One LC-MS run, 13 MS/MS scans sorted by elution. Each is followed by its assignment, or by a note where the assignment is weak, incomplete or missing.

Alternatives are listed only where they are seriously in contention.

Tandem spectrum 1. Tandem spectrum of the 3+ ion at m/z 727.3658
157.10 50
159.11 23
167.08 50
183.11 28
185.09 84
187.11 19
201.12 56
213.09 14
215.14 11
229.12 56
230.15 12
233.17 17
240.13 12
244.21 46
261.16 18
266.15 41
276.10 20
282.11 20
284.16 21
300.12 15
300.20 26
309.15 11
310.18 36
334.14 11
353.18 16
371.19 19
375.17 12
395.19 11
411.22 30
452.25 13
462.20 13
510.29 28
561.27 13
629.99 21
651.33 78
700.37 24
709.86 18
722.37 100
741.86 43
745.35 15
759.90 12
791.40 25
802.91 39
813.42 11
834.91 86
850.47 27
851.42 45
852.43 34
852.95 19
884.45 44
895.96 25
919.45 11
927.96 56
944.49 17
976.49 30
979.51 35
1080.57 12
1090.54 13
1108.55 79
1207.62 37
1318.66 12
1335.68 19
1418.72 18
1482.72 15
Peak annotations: y2 +YK 310.18, y3 +T 411.22, y4 +V 510.29, y6 +PD 722.37, y7 +K 850.47, y8 +E 979.51, y9 +E 1108.55, y10 +V 1207.62, y11 +Q 1335.68, y12 +M[Oxidation] 1482.72, y12^2 741.86, y13^2 +V 791.40, y14^2 +S 834.91, y15^2 +V 884.45, y16^2 +S 927.96, y17^2 +P 976.49, y17^3 651.33, b2 +ID 229.12, y9-H2O 1090.54, y11-NH3 1318.66, y12-CH4SO 1418.72, y12-CH4SO^2 709.86, y14-CH4SO^2 802.91, y16-CH4SO^2 895.96, y16-NH3^2 919.45, y17-CH4SO^2 944.49, b4-H2O 395.19, a2 201.12, int(PS-CO) 157.10, int(SV-CO) 159.11, int(PS-H2O) 167.08, int(PS) 185.09, int(SV) 187.11, int(DP) 213.09, int(PSV-H2O) 266.15, int(M[Oxidation]Q) 276.10, int(DPS-H2O) 282.11, int(PSV) 284.16, int(DPS) 300.12, int(SVM[Oxidation]) 334.14, int(PSVS) 371.19, int(VM[Oxidation]Q) 375.17, int(SVM[Oxidation]Q) 462.20
Best hit: IDPSVSVM[Oxidation]QVEEKPDVTYK (almost certain, 99%)
Formula: C95H154N22O34S
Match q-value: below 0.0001
Order not fixed by the main ion series: I1-D2, P14-D15, Y18-K19

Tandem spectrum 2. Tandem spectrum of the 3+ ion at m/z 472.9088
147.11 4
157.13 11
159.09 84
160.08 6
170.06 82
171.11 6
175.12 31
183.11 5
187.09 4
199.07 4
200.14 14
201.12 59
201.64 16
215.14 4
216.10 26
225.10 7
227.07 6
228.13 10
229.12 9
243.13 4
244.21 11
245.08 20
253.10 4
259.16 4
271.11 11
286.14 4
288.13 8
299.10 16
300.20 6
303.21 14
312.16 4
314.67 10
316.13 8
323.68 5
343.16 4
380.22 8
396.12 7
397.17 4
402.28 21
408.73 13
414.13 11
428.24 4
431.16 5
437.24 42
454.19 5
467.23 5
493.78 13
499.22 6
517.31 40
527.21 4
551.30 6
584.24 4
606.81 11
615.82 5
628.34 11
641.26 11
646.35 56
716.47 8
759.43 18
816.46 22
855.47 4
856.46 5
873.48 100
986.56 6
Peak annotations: y1 +R 175.12, y2 +K 303.21, y3 +V 402.28, y3^2 201.64, y4 +D 517.31, y4^2 259.16, y5 +E 646.35, y5^2 323.68, y6 +L 759.43, y6^2 380.22, y7 +G 816.46, y7^2 408.73, y8 +G 873.48, y8^2 437.24, y9 +I 986.56, y9^2 493.78, y10^2 +D 551.30, y11^2 +E 615.82, b2 +WE 316.13, b3 +D 431.16, y5-H2O 628.34, y5-H2O^2 314.67, y8-H2O 855.47, y8-NH3 856.46, y8-H2O^2 428.24, y11-H2O^2 606.81, a2 288.13, prec-NH3^3 467.23, int(IG) 171.11, int(DI-CO) 201.12, int(LE-CO) 215.14, int(ED-H2O) 227.07, int(IGG) 228.13, int(DI) 229.12, int(LE) 243.13, int(ED) 245.08, int(DIG) 286.14, int(DIGG) 343.16, immonium W 159.09
Best hit: WEDIGGLEDVKR (almost certain, 99%)
Formula: C62H97N17O21
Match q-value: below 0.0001
Order not fixed by the main ion series: none

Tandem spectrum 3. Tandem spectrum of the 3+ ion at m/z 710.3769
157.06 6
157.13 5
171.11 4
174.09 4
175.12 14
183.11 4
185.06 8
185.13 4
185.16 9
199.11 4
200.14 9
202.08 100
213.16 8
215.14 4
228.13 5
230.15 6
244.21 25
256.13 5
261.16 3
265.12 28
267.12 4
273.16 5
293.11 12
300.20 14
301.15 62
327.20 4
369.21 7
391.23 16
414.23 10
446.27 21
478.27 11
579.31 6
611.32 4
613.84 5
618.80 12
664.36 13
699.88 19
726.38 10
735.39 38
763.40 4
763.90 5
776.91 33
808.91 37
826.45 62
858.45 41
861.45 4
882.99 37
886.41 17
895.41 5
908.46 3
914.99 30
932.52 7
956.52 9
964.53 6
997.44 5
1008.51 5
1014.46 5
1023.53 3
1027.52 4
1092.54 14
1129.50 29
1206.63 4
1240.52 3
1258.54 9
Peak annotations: y1 +R 175.12, y4 +SAL 446.27, y9 956.52, y11^2 +NR 613.84, y12^2 +T 664.36, y13^2 +A 699.88, y14^2 +A 735.39, y15^2 +M[Oxidation] 808.91, y16^2 +V 858.45, y17^2 +I 914.99, y18^2 +V 964.53, b2 +SN 202.08, b3 +V 301.15, b4 +I 414.23, y14-H2O^2 726.38, y15-CH4SO^2 776.91, y16-CH4SO^2 826.45, y17-CH4SO^2 882.99, y18-CH4SO^2 932.52, b2-NH3 185.06, a2 174.09, a3 273.16, int(AI-CO) 157.13, int(AI) 185.13, int(VI-CO) 185.16, int(VI) 213.16, int(NVI) 327.20
Best hit: SNVIVM[Oxidation]AATNRPNAIDSALR (almost certain, 99%)
Formula: C88H153N29O30S
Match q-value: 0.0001
Order not fixed by the main ion series: S1-N2, N10-R11, P12-D16, S17-L19

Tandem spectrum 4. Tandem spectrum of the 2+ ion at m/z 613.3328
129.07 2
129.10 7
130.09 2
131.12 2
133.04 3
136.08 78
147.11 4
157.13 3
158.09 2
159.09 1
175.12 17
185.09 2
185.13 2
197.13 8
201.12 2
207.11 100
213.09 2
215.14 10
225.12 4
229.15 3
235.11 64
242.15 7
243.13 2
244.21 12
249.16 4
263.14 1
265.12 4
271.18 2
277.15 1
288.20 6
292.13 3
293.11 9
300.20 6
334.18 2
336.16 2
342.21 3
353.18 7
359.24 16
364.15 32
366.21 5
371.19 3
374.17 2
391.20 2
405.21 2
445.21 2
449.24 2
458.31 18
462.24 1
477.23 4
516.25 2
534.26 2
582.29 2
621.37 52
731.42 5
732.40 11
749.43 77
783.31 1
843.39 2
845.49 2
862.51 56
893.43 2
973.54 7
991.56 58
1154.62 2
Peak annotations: y1 +R 175.12, y2 +L 288.20, y3 +A 359.24, y4 +V 458.31, y5 +Y 621.37, y6 +Q 749.43, y7 +I 862.51, y8 +E 991.56, y9 +Y 1154.62, b2 +AY 235.11, b3 +E 364.15, b4 +I 477.23, y1-NH3 158.09, y2-NH3 271.18, y3-NH3 342.21, y6-NH3 732.40, y7-NH3 845.49, y8-H2O 973.54, a2 207.11, a3 336.16, a4 449.24, int(AL-CO) 157.13, int(AL) 185.13, int(EI-CO) 215.14, int(EI-H2O) 225.12, int(IQ) 242.15, int(EI) 243.13, int(YV) 263.14, int(YE-CO) 265.12, int(QY) 292.13, int(YE) 293.11, int(YVA) 334.18, int(EIQ-H2O) 353.18, int(EIQ) 371.19, int(QYV) 391.20, int(IQY) 405.21, int(QYVA) 462.24, int(YEIQ) 534.26, immonium Y 136.08
Best hit: AYEIQYVALR (almost certain, 99%)
Formula: C57H88N14O16
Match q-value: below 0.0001
Order not fixed by the main ion series: none

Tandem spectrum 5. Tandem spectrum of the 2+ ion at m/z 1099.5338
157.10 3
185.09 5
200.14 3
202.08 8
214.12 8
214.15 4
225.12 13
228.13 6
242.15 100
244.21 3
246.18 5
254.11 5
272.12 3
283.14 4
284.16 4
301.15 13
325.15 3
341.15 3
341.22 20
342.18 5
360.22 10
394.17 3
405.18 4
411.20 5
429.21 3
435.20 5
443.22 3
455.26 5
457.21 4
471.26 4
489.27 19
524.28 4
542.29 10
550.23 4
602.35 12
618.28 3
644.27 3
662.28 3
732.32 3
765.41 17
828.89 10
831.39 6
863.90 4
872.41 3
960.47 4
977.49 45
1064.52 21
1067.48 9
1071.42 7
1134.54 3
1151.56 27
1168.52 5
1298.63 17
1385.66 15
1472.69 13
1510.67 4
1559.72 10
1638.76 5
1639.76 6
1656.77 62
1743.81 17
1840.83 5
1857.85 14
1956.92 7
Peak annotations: y2 +VK 246.18, y3 +N 360.22, y4 +E 489.27, y5 +I 602.35, y6 +Y 765.41, y8 +PD 977.49, y9 +S 1064.52, y10 +S 1151.56, y11 +F 1298.63, y12 +S 1385.66, y13 +S 1472.69, y14 +S 1559.72, y15 +P 1656.77, y15^2 828.89, y16 +S 1743.81, y16^2 872.41, y17 +N 1857.85, y18 +V 1956.92, b2 +IQ 242.15, b3 +V 341.22, b4 +N 455.26, b5 +S 542.29, b11 1134.54, y4-H2O 471.26, y8-NH3 960.47, y15-H2O 1638.76, y15-NH3 1639.76, y17-NH3 1840.83, b2-NH3 225.12, b5-H2O 524.28, a2 214.15, int(SP-CO) 157.10, int(SP) 185.09, int(QV-CO) 200.14, int(NS) 202.08, int(VN) 214.12, int(QV) 228.13, int(SPS-H2O) 254.11, int(SPS) 272.12, int(VNS-H2O) 283.14, int(VNS) 301.15, int(QVN) 342.18, int(QVNS) 429.21, int(PDYIE) 618.28, int(PDYIEN) 732.32
Best hit: IQVNSPSSSFSSPDYIENVK (almost certain, 99%)
Formula: C96H148N24O35
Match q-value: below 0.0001
Order not fixed by the main ion series: I1-Q2, P13-D14, V19-K20

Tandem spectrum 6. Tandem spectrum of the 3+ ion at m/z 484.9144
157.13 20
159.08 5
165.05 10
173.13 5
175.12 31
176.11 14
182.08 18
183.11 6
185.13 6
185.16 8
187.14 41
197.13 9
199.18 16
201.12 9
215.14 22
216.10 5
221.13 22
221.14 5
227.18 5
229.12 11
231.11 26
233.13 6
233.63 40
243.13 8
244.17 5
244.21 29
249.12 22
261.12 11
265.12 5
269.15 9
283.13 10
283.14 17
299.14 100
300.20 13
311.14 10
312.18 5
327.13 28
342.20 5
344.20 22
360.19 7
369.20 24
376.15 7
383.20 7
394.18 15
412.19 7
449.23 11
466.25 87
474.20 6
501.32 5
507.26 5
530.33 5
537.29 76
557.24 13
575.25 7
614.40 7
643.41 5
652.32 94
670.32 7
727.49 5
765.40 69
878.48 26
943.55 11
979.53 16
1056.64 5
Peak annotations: y1 +R 175.12, y2 +H 312.18, y3 +G 369.20, y4 +P 466.25, y4^2 233.63, y5 +A 537.29, y5^2 269.15, y6 +D 652.32, y7 +I 765.40, y7^2 383.20, y8 +I 878.48, y9 +T 979.53, b2 +YY 327.13, b3 +F 474.20, b4 +T 575.25, y4-NH3 449.23, b4-H2O 557.24, b5-H2O 670.32, a2 299.14, int(TI-CO) 187.14, int(TI-H2O) 197.13, int(II-CO) 199.18, int(ID-CO) 201.12, int(TI) 215.14, int(FT-CO) 221.13, int(II) 227.18, int(ID) 229.12, int(FT-H2O) 231.11, int(FT) 249.12, int(YF-CO) 283.14, int(YF) 311.14, int(IID) 342.20, int(YFT-H2O) 394.18, int(YFT) 412.19
Best hit: YYFTIIDAPGHR (almost certain, 99%)
Formula: C69H97N17O18
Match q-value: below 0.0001
Order not fixed by the main ion series: none

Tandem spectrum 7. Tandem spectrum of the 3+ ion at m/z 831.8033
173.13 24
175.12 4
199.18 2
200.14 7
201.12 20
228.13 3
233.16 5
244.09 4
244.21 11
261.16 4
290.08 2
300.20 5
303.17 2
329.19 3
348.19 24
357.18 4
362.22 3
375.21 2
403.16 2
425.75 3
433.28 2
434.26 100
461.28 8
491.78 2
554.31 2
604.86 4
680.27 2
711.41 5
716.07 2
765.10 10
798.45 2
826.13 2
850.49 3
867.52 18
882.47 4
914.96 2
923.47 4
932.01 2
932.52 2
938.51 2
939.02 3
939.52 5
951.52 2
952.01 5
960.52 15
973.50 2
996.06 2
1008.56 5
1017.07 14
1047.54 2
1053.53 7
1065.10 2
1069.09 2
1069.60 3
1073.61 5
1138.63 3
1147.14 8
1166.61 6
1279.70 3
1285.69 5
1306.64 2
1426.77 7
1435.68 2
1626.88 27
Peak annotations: y1 +R 175.12, y3 +PG 329.19, y8 867.52, y8^2 434.26, y9^2 +D 491.78, y11^2 +II 604.86, y17^2 932.01, y18^2 +G 960.52, y19^2 +I 1017.07, y20^3 +I 716.07, y21^2 +F 1147.14, y21^3 765.10, b2 +TV 201.12, b3 +F 348.19, b4 +I 461.28, b10 1073.61, b12 +PD 1285.69, b15 +IID 1626.88, y8-NH3 850.49, y8-NH3^2 425.75, y18-H2O^2 951.52, y18-NH3^2 952.01, y19-NH3^2 1008.56, y20-NH3^2 1065.10, y21-NH3^2 1138.63, b19-H2O^2 996.06, a2 173.13, a4 433.28, prec-NH3^3 826.13, int(FI-CO) 233.16, int(FI) 261.16, y17^2 M+1 932.52
Best hit: TVFIIGATNRPDIIDPALTRPGR (almost certain, 99%)
Formula: C111H185N33O32
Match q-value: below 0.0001
Order not fixed by the main ion series: T1-V2, A7-R10, P11-D12, P16-R20, P21-G22

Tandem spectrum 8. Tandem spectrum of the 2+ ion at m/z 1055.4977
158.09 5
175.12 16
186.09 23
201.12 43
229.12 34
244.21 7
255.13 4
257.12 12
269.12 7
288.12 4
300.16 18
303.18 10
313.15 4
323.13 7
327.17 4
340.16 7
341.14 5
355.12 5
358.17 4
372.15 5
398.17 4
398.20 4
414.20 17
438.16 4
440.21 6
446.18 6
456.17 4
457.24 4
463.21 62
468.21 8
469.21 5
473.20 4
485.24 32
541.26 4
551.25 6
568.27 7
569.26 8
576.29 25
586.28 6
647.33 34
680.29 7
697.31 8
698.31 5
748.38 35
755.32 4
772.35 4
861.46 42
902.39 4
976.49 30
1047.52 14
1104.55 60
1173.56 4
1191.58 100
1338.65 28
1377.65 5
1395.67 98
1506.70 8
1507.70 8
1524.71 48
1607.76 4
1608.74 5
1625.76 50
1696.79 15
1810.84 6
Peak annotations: y1 +R 175.12, y2 +Q 303.18, y3 +C[Carbamidomethyl] 463.21, y4 +I 576.29, y5 +A 647.33, y6 +T 748.38, y7 +L 861.46, y8 +D 976.49, y9 +A 1047.52, y10 +G 1104.55, y11 +S 1191.58, y12 +F 1338.65, y13 +G 1395.67, y14 +E 1524.71, y15 +T 1625.76, y16 +A 1696.79, y17 +N 1810.84, b2 +DI 229.12, b3 +A 300.16, b4 +N 414.20, b5 +A 485.24, b6 +T 586.28, b8 +EG 772.35, y1-NH3 158.09, y3-NH3 446.18, y11-H2O 1173.56, y13-H2O 1377.65, y14-H2O 1506.70, y15-H2O 1607.76, y15-NH3 1608.74, b5-NH3 468.21, b6-H2O 568.27, b6-NH3 569.26, b7-H2O 697.31, b8-NH3 755.32, b9-NH3 902.39, a2 201.12, a5 457.24, int(AN) 186.09, int(ANA) 257.12, int(TEG) 288.12, int(ANAT) 358.17, y14-H2O M+1 1507.70
Best hit: DIANATEGFSGADLTAIC[Carbamidomethyl]QR (almost certain, 99%)
Formula: C87H140N26O33S
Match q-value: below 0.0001
Order not fixed by the main ion series: D1-I2

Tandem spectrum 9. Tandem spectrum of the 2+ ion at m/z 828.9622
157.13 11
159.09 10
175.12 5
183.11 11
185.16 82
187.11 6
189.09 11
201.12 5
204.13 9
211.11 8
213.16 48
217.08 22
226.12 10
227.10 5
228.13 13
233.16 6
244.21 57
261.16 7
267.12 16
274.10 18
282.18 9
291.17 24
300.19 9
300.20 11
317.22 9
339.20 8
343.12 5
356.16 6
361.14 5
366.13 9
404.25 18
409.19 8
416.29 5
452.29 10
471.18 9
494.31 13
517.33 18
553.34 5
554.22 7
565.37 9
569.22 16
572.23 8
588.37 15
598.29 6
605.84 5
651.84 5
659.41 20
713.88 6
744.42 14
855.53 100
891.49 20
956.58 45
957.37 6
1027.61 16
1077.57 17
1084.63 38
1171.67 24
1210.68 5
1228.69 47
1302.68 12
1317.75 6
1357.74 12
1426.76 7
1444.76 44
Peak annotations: y2 +GK 204.13, y3 +S 291.17, y4 +L 404.25, y5 +L 517.33, y6 +A 588.37, y7 +A 659.41, y9 +PV 855.53, y10 +T 956.58, y11 +A 1027.61, y12 +G 1084.63, y13 +S 1171.67, y14 +G 1228.69, y15 +E 1357.74, y16 +S 1444.76, b2 +IV 213.16, b3 +S 300.19, y2-NH3 187.11, y14-H2O 1210.68, y14-H2O^2 605.84, y16-H2O 1426.76, y16-H2O^2 713.88, b3-H2O 282.18, a2 185.16, int(LS-H2O) 183.11, int(SE-CO) 189.09, int(LS) 201.12, int(SE) 217.08, int(SEG) 274.10, int(PVAA) 339.20, int(SEGS) 361.14, int(PVAAL) 452.29, int(PVAALL) 565.37
Best hit: IVSEGSGATPVAALLSGK (almost certain, 99%)
Formula: C72H125N19O25
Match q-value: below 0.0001
Order not fixed by the main ion series: I1-V2, P10-V11, G17-K18

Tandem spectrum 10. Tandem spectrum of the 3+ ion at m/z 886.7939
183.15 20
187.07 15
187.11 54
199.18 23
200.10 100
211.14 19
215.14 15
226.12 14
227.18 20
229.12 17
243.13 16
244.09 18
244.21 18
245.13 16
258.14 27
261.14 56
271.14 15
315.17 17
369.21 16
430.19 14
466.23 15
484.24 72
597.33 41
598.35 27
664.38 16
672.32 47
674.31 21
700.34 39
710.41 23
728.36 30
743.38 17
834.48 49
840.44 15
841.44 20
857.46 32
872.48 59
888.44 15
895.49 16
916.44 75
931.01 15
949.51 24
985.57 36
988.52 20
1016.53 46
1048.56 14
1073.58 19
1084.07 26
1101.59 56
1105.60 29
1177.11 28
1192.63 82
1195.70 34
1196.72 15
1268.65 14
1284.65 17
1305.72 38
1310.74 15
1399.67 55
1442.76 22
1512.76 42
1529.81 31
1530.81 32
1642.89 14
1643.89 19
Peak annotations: y5 664.38, y7 +GI 834.48, y8 +D 949.51, y10 +GV 1105.60, y11 +S 1192.63, y12 +I 1305.72, y13 +H 1442.76, y14 +S 1529.81, y15 +L 1642.89, y16^2 +F 895.49, y17^2 +A 931.01, y19^2 +GN 1016.53, y21^2 +GL 1101.59, b3 +GAA 200.10, b4 +A 271.14, int(GEG) 244.09, int(ISG) 258.14, y14 M+1 1530.81, y15 M+1 1643.89
Best hit: GAAAGEGLGNAFLSHISGVDGIYQVVR (almost certain, 99%)
Formula: C117H184N34O37
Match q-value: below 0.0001
Order not fixed by the main ion series: G1-A3, G5-E6, G7-L8, G9-N10, G18-V19, G21-I22, Y23-R27
Probably co-isolated: IEKDDAPFPSALDLIE [z=2] - b2 243.13, y2 261.14, b6 672.32, y8 857.46, b8 916.44, b12 1284.65, b13 1399.67, b14 1512.76

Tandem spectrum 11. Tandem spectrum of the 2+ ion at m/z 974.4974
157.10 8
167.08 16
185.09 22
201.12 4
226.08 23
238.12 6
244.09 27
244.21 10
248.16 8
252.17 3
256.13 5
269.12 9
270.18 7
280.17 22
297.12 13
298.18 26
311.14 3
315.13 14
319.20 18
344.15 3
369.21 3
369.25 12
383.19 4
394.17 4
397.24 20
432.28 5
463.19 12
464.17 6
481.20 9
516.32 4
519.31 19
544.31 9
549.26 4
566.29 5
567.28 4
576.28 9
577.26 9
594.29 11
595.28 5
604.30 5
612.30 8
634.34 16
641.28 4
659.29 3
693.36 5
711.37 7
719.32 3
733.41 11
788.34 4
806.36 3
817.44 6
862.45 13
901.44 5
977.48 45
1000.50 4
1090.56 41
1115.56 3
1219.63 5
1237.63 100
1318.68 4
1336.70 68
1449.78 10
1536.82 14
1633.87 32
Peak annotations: y2 +TK 248.16, y3 +A 319.20, y4 +I 432.28, y5 +S 519.31, y6 +D 634.34, y7 +V 733.41, y8 +E 862.45, y9 +D 977.48, y10 +I 1090.56, y11 +F 1237.63, y12 +V 1336.70, y13 +I 1449.78, y14 +S 1536.82, y15 +P 1633.87, y15^2 817.44, b2 +EN 244.09, b3 +A 315.13, b6 +PSI 612.30, b7 +V 711.37, y12-H2O 1318.68, b2-H2O 226.08, b3-H2O 297.12, b4-H2O 394.17, b5-H2O 481.20, b6-H2O 594.29, b6-NH3 595.28, b7-H2O 693.36, int(PS-CO) 157.10, int(PS-H2O) 167.08, int(PS) 185.09, int(SI) 201.12, int(APS-H2O) 238.12, int(APS) 256.13, int(PSI-H2O) 280.17, int(PSI) 298.18, int(DEV) 344.15, int(APSI) 369.21, int(PSIV) 397.24, int(PSIVF) 544.31
Best hit: ENAPSIVFIDEVDSIATK (almost certain, 99%)
Formula: C86H138N20O31
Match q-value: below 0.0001
Order not fixed by the main ion series: E1-N2, T17-K18

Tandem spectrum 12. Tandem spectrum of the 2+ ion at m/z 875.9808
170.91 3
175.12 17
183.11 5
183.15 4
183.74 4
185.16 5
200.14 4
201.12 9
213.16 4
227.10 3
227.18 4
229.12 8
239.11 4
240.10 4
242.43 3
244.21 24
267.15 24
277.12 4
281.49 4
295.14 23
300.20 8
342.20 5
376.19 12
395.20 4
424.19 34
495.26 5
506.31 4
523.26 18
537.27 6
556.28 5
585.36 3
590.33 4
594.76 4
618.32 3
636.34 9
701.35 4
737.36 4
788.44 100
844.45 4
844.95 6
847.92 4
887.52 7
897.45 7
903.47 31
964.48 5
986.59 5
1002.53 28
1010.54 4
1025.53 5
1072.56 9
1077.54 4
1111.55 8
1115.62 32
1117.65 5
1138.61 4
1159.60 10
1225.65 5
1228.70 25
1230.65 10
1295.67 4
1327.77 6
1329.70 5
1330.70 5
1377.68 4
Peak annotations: y1 +R 175.12, y7 788.44, y8 +D 903.47, y9 +V 1002.53, y10 +L 1115.62, y11 +I 1228.70, y12 +V 1327.77, b2 +FF 295.14, b3 +E 424.19, b4 +V 523.26, b5 +I 636.34, a2 267.15, a4 495.26, int(VI-CO) 185.16, int(EV-CO) 201.12, int(VI) 213.16, int(IL) 227.18, int(EV) 229.12, int(FE) 277.12, int(EVI) 342.20, int(FEV) 376.19
Best hit: FFEVILVDPFNAAIR (almost certain, 99%)
Formula: C85H127N19O21
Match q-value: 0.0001
Order not fixed by the main ion series: P9-I14

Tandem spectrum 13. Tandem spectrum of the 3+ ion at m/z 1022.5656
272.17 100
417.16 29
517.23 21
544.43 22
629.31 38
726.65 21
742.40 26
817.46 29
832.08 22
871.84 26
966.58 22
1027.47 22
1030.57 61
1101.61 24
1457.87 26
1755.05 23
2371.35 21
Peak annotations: y2 +PR 272.17, y7 817.46, y10 +GGV 1030.57, y11 +A 1101.61, b4 417.16, b6 +VL 629.31, b7 +L 742.40, y10-CH4SO 966.58
Best hit: ATEDVLLLDVAPLTLGIETAGGVM[Oxidation]TALIPR (about even, 60%)

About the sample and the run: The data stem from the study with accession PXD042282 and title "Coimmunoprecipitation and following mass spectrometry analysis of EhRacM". The sample originates from Entamoeba histolytica HM-1:IMSS. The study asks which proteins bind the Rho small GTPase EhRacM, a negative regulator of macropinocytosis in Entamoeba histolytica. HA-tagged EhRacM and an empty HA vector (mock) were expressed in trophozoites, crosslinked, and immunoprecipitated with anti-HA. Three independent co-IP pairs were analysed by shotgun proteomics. Protein cleavage by trypsin. The experiment used Orbitrap Fusion Lumos as its mass spectrometer.